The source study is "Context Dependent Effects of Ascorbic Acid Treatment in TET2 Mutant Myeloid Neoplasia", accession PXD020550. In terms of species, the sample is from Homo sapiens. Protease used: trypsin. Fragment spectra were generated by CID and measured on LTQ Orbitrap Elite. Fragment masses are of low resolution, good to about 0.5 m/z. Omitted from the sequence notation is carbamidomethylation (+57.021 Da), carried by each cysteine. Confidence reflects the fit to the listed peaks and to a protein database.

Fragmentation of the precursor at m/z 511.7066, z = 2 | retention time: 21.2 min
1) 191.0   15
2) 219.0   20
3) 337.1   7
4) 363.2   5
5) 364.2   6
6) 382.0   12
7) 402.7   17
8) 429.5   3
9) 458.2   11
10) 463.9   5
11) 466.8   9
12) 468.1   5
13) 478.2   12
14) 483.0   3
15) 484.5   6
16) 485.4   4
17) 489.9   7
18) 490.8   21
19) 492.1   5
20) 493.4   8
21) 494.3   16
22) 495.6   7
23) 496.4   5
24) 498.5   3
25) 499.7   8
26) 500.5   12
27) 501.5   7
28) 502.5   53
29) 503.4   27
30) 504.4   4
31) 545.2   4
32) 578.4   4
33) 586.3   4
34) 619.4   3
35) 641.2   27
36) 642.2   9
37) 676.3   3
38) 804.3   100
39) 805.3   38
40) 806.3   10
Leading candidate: SMYYNGCK
Posterior probability: 99%
Formula: C43H63N11O14S2
Calculated mass: 1021.3997 Da
Error: -1.1 ppm
Bonds covered: 3 of 7
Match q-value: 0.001
Residues the ladder does not order: S1-M2, N5-K8
Fragment annotation:
mz,ion
478.2,y4
641.2,y5
804.3,y6
402.7,y6 2+
219.0,b2
382.0,b3
545.2,b4
191.0,a2
502.5,p-H2O 2+
642.2,y5 iso1
805.3,y6 iso1